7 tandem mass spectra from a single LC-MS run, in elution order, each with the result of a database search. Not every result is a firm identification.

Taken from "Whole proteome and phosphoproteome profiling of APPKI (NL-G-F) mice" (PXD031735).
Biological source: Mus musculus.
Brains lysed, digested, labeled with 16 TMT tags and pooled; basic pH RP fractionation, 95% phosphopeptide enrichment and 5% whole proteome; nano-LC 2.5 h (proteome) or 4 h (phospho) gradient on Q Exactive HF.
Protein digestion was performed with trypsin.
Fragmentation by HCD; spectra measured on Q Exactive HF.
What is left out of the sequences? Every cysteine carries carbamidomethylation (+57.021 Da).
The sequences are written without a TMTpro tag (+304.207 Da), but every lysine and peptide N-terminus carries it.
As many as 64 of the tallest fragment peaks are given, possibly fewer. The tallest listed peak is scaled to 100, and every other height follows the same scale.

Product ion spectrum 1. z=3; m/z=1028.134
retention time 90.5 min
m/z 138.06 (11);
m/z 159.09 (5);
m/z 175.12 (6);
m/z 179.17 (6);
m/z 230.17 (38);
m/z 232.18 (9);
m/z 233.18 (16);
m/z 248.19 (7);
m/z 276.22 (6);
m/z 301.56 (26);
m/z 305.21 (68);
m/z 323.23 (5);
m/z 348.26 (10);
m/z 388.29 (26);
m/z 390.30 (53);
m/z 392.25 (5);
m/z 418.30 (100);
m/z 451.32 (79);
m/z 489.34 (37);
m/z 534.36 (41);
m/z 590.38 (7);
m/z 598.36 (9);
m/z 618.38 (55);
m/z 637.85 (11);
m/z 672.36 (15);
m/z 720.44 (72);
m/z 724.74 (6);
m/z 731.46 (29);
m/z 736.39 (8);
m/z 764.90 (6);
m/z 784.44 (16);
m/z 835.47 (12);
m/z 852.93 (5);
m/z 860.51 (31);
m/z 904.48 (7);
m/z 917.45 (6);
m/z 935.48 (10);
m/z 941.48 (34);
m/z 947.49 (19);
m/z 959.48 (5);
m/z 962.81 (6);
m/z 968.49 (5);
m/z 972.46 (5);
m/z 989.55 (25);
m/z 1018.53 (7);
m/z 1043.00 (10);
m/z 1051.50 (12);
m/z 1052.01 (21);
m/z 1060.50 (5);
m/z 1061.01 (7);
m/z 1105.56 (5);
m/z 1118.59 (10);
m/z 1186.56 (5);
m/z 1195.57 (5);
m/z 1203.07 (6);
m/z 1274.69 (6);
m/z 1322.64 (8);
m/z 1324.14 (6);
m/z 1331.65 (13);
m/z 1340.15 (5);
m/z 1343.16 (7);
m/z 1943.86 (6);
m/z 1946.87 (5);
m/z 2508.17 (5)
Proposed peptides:
1. IAELEEERS[+79.9663]QGSTSNS[+79.9663]DWM[+15.9949]K with an M+1 precursor	80%
2. IAELEEERS[+79.9663]QGSTS[+79.9663]NSDWM[+15.9949]K with an M+1 precursor	10%
3. IAELEEERS[+79.9663]QGST[+79.9663]SNSDWM[+15.9949]K with an M+1 precursor	5%
Positional isomers that this scan does not fully resolve.
Fragment assignments, assuming the first: {"y(1) +K": 451.32, "y(2) +M[+15.9949]": 598.36, "y(3) +W": 784.44, "b(1) +I": 418.30, "b(2) +A": 489.34, "b(3) +E": 618.38, "b(4) +L": 731.46, "b(5) +E": 860.51, "b(6) +E": 989.55, "b(7) +E": 1118.59, "b(8) +R": 1274.69, "b(8) 2+": 637.85, "y(2)-CH4SO": 534.36, "y(3)-CH4SO": 720.44, "y(4)-CH4SO": 835.47, "y(5)-H3PO4": 968.49, "b(9)-H3PO4 2+": 672.36, "b(10)-H3PO4 2+": 736.39, "b(11)-H3PO4 2+": 764.90, "b(15)-H3PO4 2+": 959.48, "a(1)": 390.30, "a(3)": 590.38, "immonium W": 159.09, "whole tag": 305.21}

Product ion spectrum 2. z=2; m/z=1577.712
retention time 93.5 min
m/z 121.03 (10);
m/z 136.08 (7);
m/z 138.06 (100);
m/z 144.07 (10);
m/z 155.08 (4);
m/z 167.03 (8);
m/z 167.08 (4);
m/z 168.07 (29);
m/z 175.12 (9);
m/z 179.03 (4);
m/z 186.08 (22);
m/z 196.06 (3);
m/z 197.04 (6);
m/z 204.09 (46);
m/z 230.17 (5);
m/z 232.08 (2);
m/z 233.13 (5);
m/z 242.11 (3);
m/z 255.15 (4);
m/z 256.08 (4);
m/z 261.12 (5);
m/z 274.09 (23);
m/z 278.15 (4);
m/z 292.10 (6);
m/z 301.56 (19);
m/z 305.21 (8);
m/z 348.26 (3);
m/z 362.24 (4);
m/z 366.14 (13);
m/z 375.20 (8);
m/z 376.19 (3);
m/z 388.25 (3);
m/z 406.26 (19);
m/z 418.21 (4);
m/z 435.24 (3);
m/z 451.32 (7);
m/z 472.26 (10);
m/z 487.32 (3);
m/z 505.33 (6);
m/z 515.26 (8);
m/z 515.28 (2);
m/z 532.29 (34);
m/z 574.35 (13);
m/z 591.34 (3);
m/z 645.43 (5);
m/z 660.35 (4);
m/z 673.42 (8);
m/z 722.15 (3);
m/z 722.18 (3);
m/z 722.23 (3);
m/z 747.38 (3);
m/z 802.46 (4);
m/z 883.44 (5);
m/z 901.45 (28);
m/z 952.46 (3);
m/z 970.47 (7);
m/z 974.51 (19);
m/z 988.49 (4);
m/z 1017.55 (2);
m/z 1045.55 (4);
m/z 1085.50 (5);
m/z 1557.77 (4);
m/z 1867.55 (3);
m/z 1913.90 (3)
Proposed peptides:
1. TVS[+79.9663]VEGDAPGSDLSTAVDS[+79.9663]PGSQPPYR with an M+1 precursor	95%
Fragment assignments: {"y(1) +R": 175.12, "y(3) +PY": 435.24, "y(4) +P": 532.29, "y(5) +Q": 660.35, "y(6) +S": 747.38, "y(8) +PG": 901.45, "b(1) +T": 406.26, "b(2) +V": 505.33, "y(3)-NH3": 418.21, "y(4)-NH3": 515.26, "y(8)-H2O": 883.44, "y(9)-H3PO4": 970.47, "y(10)-H3PO4": 1085.50, "b(2)-H2O": 487.32, "b(3)-H3PO4": 574.35, "b(4)-H3PO4": 673.42, "b(5)-H3PO4": 802.46, "b(7)-H3PO4": 974.51, "b(8)-H3PO4": 1045.55, "int(PGS)": 242.11, "int(VS[+79.9663]V)": 366.14, "immonium Y": 136.08, "whole tag": 305.21}

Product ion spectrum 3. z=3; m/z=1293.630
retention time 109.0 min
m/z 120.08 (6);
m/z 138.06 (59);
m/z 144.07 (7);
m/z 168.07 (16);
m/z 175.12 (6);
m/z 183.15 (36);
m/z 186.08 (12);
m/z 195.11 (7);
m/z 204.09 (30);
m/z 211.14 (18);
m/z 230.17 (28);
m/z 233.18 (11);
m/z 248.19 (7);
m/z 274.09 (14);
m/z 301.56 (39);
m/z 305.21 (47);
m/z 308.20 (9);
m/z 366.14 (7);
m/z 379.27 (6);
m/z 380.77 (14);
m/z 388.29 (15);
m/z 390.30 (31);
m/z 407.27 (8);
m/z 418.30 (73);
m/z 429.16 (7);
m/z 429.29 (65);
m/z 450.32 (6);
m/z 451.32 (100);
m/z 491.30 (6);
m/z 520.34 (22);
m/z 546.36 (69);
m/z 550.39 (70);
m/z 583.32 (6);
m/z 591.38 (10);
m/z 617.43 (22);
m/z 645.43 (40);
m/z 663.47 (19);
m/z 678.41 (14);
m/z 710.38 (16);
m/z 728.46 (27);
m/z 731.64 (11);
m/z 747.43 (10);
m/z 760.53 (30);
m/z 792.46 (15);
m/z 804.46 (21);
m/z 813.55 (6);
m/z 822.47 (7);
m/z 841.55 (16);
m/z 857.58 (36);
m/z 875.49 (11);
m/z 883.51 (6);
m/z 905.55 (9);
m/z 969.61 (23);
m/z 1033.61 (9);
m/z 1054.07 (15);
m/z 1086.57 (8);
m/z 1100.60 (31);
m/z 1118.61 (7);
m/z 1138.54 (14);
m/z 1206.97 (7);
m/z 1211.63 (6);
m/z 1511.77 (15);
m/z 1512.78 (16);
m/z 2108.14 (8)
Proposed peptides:
1. LQVM[+15.9949]IQPS[+79.9663]EDIVRPENGPEQPQAGSSAS[+79.9663]K with an M+2 precursor	85%
Fragment assignments: {"y(1) +K": 451.32, "b(1) +L": 418.30, "b(2) +Q": 546.36, "b(3) +V": 645.43, "b(4) +M[+15.9949]": 792.46, "b(5) +I": 905.55, "b(6) +Q": 1033.61, "y(2)-H3PO4": 520.34, "y(3)-H3PO4": 591.38, "y(4)-H3PO4": 678.41, "y(6)-H3PO4": 822.47, "y(9)-H3PO4": 1118.61, "b(4)-CH4SO": 728.46, "b(5)-CH4SO": 841.55, "b(6)-CH4SO": 969.61, "a(1)": 390.30, "a(3)": 617.43, "whole tag": 305.21}

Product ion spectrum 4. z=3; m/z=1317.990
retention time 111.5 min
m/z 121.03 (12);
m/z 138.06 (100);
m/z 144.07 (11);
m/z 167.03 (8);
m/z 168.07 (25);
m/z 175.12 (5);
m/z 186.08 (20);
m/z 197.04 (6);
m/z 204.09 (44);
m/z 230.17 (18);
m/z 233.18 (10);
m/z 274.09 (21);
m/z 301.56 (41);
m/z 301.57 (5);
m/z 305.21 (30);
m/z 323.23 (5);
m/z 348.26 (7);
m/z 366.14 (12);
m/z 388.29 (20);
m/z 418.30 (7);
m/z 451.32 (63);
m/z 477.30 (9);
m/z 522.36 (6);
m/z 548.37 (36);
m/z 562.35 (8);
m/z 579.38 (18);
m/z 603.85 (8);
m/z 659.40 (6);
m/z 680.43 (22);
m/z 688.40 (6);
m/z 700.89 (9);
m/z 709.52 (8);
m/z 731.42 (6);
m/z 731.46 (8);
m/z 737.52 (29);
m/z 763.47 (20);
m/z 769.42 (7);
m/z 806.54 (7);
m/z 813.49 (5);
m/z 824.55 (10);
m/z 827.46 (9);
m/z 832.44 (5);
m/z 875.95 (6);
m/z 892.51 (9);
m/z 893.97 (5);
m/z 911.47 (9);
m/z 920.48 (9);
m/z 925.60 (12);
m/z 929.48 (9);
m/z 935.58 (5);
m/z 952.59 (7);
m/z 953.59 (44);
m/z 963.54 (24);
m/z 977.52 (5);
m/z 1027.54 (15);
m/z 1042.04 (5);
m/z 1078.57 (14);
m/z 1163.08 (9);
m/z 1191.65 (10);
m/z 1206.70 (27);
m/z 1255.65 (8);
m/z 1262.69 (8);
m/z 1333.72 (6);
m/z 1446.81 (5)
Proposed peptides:
1. KSEPSS[+79.9663]PDHGSSAIEQDLAALDAEM[+15.9949]TQK with an M+1 precursor	70%
2. KSEPS[+79.9663]SPDHGSSAIEQDLAALDAEM[+15.9949]TQK with an M+1 precursor	15%
Positional isomers that this scan does not fully resolve.
Fragment assignments, assuming the first: {"y(1) +K": 451.32, "y(2) +Q": 579.38, "y(3) +T": 680.43, "y(4) +M[+15.9949]": 827.46, "y(6) +AE": 1027.54, "y(8) +LD": 1255.65, "b(1) +K": 737.52, "b(2) +S": 824.55, "b(3) +E": 953.59, "b(3) 2+": 477.30, "y(2)-NH3": 562.35, "y(4)-CH4SO": 763.47, "y(5)-CH4SO": 892.51, "y(6)-CH4SO": 963.54, "y(7)-CH4SO": 1078.57, "y(8)-CH4SO": 1191.65, "y(9)-CH4SO": 1262.69, "y(10)-CH4SO": 1333.72, "y(11)-CH4SO": 1446.81, "b(2)-H2O": 806.54, "b(3)-H2O": 935.58, "b(6)-H3PO4": 1206.70, "b(6)-H3PO4 2+": 603.85, "b(12)-H3PO4 2+": 893.97, "b(13)-H3PO4 2+": 929.48, "a(1)": 709.52, "a(3)": 925.60, "whole tag": 305.21}

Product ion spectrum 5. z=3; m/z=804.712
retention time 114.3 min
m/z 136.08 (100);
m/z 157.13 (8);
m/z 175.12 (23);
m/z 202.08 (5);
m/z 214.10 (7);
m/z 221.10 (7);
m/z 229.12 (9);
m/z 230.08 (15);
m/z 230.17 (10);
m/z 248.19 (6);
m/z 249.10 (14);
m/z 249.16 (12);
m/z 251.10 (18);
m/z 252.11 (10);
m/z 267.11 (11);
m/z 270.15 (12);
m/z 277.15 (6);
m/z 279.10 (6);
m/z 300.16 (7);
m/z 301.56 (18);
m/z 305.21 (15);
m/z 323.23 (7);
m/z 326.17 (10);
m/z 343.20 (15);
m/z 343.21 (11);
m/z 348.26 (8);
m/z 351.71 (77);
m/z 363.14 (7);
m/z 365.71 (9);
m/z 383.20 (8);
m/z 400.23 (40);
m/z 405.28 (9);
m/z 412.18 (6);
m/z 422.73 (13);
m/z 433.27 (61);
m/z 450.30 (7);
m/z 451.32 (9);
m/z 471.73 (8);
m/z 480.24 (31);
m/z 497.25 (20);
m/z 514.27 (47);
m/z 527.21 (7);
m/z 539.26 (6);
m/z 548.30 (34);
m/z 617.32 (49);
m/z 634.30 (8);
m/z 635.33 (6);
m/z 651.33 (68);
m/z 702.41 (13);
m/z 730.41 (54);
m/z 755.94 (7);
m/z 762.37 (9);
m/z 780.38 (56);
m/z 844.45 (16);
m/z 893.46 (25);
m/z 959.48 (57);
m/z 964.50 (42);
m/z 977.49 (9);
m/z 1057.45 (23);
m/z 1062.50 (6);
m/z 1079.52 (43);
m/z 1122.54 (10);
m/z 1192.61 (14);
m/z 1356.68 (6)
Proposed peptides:
1. QDS[+79.9663]LNDYLDAIEHNGPAR	99%
Fragment assignments: {"y(1) +R": 175.12, "y(3) +PA": 343.21, "y(4) +G": 400.23, "y(5) +N": 514.27, "y(6) +H": 651.33, "y(6) 2+": 326.17, "y(7) +E": 780.38, "y(8) +I": 893.46, "y(9) +A": 964.50, "y(10) +D": 1079.52, "y(11) +L": 1192.61, "b(1) +Q": 433.27, "b(2) +D": 548.30, "b(6)": 1057.45, "y(4)-NH3": 383.20, "y(5)-NH3": 497.25, "y(6)-NH3": 634.30, "y(7)-H2O": 762.37, "y(10)-NH3": 1062.50, "b(3)-H3PO4": 617.32, "b(4)-H3PO4": 730.41, "b(5)-H3PO4": 844.45, "b(6)-H3PO4": 959.48, "b(7)-H3PO4": 1122.54, "a(1)": 405.28, "int(ND-CO)": 202.08, "int(LD)": 229.12, "int(ND)": 230.08, "int(EH-H2O)": 249.10, "int(YL-CO)": 249.16, "int(DY-CO)": 251.10, "int(HN)": 252.11, "int(EH)": 267.11, "int(YL)": 277.15, "int(DY)": 279.10, "int(LDA)": 300.16, "immonium Y": 136.08, "whole tag": 305.21}

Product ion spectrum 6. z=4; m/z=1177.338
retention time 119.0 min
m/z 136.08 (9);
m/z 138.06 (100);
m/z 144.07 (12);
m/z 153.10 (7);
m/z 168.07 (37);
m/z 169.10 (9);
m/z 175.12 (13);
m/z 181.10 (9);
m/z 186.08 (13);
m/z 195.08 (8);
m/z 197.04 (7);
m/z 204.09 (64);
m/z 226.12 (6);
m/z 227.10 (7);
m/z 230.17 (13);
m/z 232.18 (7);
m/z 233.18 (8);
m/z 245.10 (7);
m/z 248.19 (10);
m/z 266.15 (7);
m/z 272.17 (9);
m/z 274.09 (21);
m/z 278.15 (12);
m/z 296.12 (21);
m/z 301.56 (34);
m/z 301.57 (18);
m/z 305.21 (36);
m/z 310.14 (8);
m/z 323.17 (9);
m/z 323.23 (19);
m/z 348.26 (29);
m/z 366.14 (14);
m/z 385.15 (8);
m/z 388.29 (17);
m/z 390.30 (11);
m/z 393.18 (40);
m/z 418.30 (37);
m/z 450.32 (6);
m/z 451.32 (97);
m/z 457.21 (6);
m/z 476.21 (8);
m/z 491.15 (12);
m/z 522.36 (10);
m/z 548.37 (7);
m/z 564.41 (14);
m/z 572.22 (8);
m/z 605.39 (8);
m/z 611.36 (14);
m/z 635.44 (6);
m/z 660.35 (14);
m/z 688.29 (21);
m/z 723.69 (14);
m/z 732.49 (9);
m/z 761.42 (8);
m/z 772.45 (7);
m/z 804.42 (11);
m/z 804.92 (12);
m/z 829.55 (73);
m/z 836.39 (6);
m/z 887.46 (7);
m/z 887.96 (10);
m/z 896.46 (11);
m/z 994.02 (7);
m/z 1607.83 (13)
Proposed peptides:
1. IPQEPRPSPEGDPS[+79.9663]PPPPPTPM[+15.9949]SALVPDTPPDT[+79.9663]PPALK with an M+2 precursor	35%
2. IPQEPRPSPEGDPSPPPPPTPM[+15.9949]SALVPDT[+79.9663]PPDT[+79.9663]PPALK with an M+2 precursor	25%
3. IPQEPRPSPEGDPSPPPPPT[+79.9663]PM[+15.9949]SALVPDTPPDT[+79.9663]PPALK with an M+2 precursor	20%
4. IPQEPRPSPEGDPSPPPPPTPM[+15.9949]S[+79.9663]ALVPDTPPDT[+79.9663]PPALK with an M+2 precursor	5%
Positional isomers that this scan does not fully resolve.
Fragment assignments, assuming the first: {"y(1) +K": 451.32, "y(2) +L": 564.41, "y(3) +A": 635.44, "y(4) +P": 732.49, "y(5) +P": 829.55, "y(9) 2+": 660.35, "b(1) +I": 418.30, "b(4) +PQE": 772.45, "b(12)": 1607.83, "b(12) 2+": 804.42, "y(9)-H3PO4 2+": 611.36, "b(14)-H3PO4 2+": 887.46, "a(1)": 390.30, "int(PPA)": 266.15, "int(PPD)": 310.14, "int(PPDT[+79.9663])": 491.15, "whole tag": 305.21, "b(12) 2+ 13C": 804.92, "b(14)-H3PO4 2+ 13C": 887.96}

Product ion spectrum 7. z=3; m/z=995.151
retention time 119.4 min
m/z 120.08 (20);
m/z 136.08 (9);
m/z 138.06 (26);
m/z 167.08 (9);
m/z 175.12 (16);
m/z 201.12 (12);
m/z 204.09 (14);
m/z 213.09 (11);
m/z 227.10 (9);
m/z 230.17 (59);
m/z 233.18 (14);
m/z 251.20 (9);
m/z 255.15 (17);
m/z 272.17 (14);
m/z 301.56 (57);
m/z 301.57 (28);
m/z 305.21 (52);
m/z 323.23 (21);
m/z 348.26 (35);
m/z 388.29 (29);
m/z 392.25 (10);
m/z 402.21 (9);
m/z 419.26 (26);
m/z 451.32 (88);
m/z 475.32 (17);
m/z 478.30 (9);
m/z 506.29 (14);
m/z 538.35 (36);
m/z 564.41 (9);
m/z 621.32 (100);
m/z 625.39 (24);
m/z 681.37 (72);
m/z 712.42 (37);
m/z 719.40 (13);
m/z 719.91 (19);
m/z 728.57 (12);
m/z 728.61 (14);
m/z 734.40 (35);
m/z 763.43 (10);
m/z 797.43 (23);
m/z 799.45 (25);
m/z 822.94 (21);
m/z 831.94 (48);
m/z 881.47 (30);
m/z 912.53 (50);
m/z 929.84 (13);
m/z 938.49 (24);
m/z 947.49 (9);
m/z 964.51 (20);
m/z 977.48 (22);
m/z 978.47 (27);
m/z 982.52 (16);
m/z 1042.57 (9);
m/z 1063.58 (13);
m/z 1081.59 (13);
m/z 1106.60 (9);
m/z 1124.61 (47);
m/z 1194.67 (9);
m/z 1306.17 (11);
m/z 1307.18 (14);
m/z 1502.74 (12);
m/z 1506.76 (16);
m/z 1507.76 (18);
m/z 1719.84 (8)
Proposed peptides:
1. NSDLFTVLSRSS[+79.9663]S[+79.9663]PDLSSSSK with an M+1 precursor	65%
2. NSDLFTVLSRS[+79.9663]SS[+79.9663]PDLSSSSK with an M+1 precursor	30%
Positional isomers that this scan does not fully resolve.
Fragment assignments, assuming the first: {"y(1) +K": 451.32, "y(2) +S": 538.35, "y(3) +S": 625.39, "y(4) +S": 712.42, "y(5) +S": 799.45, "y(6) +L": 912.53, "y(8) +PD": 1124.61, "b(1) +N": 419.26, "b(2) +S": 506.29, "b(3) +D": 621.32, "b(4) +L": 734.40, "b(5) +F": 881.47, "b(6) +T": 982.52, "b(7) +V": 1081.59, "b(8) +L": 1194.67, "b(10) 2+ +SR": 719.40, "y(8)-H2O": 1106.60, "b(6)-H2O": 964.51, "b(7)-H2O": 1063.58, "b(12)-H3PO4 2+": 797.43, "a(2)": 478.30, "int(TV)": 201.12, "int(PD)": 213.09, "immonium F": 120.08, "whole tag": 305.21, "b(10) 2+ 13C": 719.91}